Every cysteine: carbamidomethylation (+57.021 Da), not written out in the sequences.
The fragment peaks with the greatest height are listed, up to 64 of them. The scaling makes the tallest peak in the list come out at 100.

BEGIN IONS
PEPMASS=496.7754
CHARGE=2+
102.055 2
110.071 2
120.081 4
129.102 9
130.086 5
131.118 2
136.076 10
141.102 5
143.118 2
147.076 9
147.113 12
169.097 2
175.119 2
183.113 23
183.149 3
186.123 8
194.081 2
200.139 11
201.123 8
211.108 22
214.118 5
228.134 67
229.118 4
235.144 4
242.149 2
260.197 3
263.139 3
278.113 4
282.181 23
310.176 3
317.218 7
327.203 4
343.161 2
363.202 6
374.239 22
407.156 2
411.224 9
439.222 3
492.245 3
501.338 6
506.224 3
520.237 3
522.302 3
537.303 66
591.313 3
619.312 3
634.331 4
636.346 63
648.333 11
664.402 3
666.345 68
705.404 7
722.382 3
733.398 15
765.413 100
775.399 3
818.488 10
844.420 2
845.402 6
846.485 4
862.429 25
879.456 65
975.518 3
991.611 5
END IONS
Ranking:
  LNVEYGGIK (near certain)
Mods: none | Elemental formula: C45H73N11O14 | Calculated monoisotopic mass: 991.5338 Da | Mass error: +2.4 ppm | Stretches of unproven order: none
Annotation: {"765.41": "y_7", "666.35": "y_6", "228.13": "b_2", "537.30": "y_5", "879.46": "y_8", "862.43": "y_8-17", "374.24": "y_4", "211.11": "b_2-17", "147.11": "y_1", "200.14": "a_2", "648.33": "y_6-18", "136.08": "immonium Y", "129.10": "y_1-18", "201.12": "int VE-28", "186.12": "int NV-28", "317.22": "y_3", "214.12": "int NV", "130.09": "y_1-17", "278.11": "int YGG", "229.12": "int VE", "327.20": "b_3", "439.22": "b_4-17", "591.31": "a_5", "260.20": "y_2", "619.31": "b_5", "310.18": "b_3-17", "506.22": "int NVEY", "102.06": "immonium E", "343.16": "int NVE", "407.16": "int EYGG"}

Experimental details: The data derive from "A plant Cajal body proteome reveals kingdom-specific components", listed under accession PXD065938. Sample organism: Nicotiana benthamiana. Sample details: material: leaf nuclear fractions and isolated Cajal bodies; extract: fluorescence-activated sorted nuclei and particles, crosslink reversed; method: label-free, Orbitrap Exploris 480, top20 HCD; pooled peak list. The proteins were cleaved with trypsin. Fragment m/z values are singly charged equivalents where a charge could be assigned, and as recorded otherwise.